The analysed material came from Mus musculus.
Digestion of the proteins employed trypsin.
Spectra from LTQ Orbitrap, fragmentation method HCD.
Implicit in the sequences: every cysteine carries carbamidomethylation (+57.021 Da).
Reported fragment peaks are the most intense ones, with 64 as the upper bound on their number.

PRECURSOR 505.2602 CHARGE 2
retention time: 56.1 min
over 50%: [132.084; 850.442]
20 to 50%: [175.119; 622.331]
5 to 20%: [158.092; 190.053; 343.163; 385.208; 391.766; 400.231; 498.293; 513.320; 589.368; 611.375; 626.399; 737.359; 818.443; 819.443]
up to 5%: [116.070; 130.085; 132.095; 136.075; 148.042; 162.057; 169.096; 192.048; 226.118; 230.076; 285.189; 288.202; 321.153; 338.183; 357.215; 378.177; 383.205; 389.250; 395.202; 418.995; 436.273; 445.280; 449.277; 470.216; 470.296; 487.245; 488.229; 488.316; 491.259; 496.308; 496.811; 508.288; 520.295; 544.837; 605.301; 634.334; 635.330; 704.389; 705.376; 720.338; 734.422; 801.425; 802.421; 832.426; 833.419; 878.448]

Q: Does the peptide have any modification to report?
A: Yes (dimethylation on the N-terminus).

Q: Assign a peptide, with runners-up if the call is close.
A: (me2)-MLDNLGYR 0.90

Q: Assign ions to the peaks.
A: 132.084 [a1]; 136.075 [immonium Y]; 158.092 [y1-NH3]; 175.119 [y1]; 230.076 [internal DN]; 321.153 [y2-NH3]; 338.183 [y2]; 343.163 [internal LDN]; 378.177 [y3-NH3]; 395.202 [y3]; 491.259 [y4-NH3]; 508.288 [y4]; 605.301 [y5-NH3]; 622.331 [y5]; 720.338 [y6-NH3]; 737.359 [y6]; 832.426 [y7-H2O]; 833.419 [y7-NH3]; 850.442 [y7]